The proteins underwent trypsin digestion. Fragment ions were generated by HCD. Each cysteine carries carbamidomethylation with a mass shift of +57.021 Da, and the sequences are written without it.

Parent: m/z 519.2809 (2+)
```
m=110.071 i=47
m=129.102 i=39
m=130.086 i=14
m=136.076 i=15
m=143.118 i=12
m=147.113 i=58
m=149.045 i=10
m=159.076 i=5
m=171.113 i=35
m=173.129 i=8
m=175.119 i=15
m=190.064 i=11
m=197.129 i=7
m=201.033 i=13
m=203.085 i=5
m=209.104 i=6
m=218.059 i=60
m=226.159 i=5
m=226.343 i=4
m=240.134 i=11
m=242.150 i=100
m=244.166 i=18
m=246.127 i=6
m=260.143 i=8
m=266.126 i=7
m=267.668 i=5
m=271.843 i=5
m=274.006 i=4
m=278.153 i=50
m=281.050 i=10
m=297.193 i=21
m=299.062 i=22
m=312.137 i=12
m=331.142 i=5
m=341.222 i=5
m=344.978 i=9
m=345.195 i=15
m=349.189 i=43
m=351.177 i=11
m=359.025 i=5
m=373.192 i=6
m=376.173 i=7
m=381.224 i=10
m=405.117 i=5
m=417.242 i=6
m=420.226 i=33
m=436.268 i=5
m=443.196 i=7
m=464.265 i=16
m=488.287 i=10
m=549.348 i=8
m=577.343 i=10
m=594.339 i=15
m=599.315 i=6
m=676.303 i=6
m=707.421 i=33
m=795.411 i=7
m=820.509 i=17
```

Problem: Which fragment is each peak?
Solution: y1 at 147.113, y2 at 244.166, y3 at 381.224, y5 at 594.339, y6 at 707.421, y7 at 820.509, b2 at 218.059, b3 at 331.142, y1-H2O at 129.102, y1-NH3 at 130.086, a2 at 190.064, internal NVH at 351.177, internal LNVH at 464.265, immonium H at 110.071

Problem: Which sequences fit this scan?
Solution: GCILNVHPK, probability 0.99

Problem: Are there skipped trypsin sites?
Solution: No.

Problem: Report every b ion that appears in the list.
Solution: b2 and b3.